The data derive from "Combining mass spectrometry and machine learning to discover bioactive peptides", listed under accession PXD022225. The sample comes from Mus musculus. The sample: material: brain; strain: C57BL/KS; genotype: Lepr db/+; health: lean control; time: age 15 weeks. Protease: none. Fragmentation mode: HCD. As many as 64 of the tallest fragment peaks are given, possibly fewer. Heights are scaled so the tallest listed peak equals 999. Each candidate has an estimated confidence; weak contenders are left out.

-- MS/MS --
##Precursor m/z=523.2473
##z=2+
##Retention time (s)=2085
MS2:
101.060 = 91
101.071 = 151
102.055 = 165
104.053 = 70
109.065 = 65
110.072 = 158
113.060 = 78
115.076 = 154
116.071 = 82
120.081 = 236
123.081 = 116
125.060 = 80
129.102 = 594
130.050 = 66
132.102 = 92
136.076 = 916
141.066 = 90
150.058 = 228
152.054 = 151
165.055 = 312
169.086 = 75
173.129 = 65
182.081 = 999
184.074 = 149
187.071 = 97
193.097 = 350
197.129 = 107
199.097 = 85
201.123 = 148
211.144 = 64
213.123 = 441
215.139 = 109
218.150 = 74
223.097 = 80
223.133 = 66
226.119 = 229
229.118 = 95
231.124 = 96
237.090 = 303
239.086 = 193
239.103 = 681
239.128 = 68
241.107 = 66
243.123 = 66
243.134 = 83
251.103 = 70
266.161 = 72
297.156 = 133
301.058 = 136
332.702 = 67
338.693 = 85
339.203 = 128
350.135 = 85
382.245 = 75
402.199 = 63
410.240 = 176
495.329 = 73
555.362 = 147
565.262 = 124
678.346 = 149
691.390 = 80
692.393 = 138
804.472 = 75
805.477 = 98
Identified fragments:
m/z 182.08: y1
m/z 136.08: imm Y
m/z 239.10: y2
m/z 102.06: imm E
m/z 678.35: b6
m/z 297.16: b3-H2O
m/z 565.26: b5
m/z 187.07: b2
m/z 350.14: y3-H2O
m/z 402.20: b4
Best candidate: ADKSYIEGY
Confidence: 99%
Competing matches: none close
Theoretical neutral mass: 1044.4764 Da | Precursor mass error: +3.5 ppm | Cleavages seen: 6 of 8 | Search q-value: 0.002 | Taxon: Mus musculus | Observed mass: 1044.480 Da | Order not fixed by the main ion series: A1-D2, K3-S4